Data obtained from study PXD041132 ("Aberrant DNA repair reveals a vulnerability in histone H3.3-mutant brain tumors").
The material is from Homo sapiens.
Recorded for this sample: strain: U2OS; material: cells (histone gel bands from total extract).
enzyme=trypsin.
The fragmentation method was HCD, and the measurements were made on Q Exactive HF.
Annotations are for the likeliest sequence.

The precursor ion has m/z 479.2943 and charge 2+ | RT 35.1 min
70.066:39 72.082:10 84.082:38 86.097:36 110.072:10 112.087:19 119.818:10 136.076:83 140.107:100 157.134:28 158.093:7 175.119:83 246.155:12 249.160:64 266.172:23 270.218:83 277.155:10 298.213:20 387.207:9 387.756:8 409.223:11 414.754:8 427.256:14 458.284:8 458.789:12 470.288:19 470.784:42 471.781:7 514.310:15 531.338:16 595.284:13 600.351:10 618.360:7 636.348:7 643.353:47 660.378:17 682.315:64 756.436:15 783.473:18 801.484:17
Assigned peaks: y1 = 175.119, y4 = 531.338, y4²⁺ = 266.172, y5 = 660.378, b2 = 298.213, b3 = 427.256, b6 = 783.473, y1-NH3 = 158.093, y4-NH3 = 514.310, y5-NH3 = 643.353, y6-NH3 = 756.436, a1 = 157.134, a2 = 270.218, precursor-H2O²⁺ = 470.288, precursor-NH3²⁺ = 470.784, Imm-L/I = 86.097, Imm-R-NH3 = 112.087
Putative IDs:
1) K[Propionyl]LESLRR (high, 90%)
PTMs: propionylation on K1
Molecular formula: C41H76N14O12
Calculated monoisotopic mass: 956.5767 Da
Explained intensity: 47%
Bond coverage: 3 of 6
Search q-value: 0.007
Organism: Homo sapiens
Precursor neutral mass: 956.574 Da